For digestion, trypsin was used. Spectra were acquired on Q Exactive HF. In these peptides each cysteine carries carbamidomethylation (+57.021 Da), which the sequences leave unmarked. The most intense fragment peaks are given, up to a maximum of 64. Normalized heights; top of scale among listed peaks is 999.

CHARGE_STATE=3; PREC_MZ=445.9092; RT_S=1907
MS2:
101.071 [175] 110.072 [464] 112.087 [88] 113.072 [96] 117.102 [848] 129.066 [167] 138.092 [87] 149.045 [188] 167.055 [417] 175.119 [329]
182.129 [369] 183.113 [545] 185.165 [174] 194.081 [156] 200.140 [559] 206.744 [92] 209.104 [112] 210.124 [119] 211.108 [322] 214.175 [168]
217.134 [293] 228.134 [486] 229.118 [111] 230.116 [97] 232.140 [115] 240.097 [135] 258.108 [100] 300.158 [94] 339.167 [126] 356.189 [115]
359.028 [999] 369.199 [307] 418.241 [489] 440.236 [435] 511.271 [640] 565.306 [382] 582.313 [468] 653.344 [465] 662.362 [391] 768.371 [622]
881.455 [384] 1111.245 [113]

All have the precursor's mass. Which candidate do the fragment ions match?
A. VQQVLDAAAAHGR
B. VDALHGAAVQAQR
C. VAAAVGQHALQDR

Best fit: A
Counting the matched b and y ions gives 11 for A, 1 for B and 1 for C.

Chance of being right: 99%
Peak assignments: 101.071 (imm(Q)), 110.072 (imm(H)), 112.087 (imm(R-NH3)), 175.119 (y1), 200.140 (a2), 209.104 (internal AH), 210.124 (b2-H2O), 211.108 (b2-NH3), 228.134 (b2), 229.118 (internal LD), 232.140 (y2), 258.108 (internal DAA), 339.167 (b3-NH3), 356.189 (b3), 369.199 (y3), 440.236 (y4), 511.271 (y5), 582.313 (y6), 653.344 (y7), 768.371 (y8), 881.455 (y9)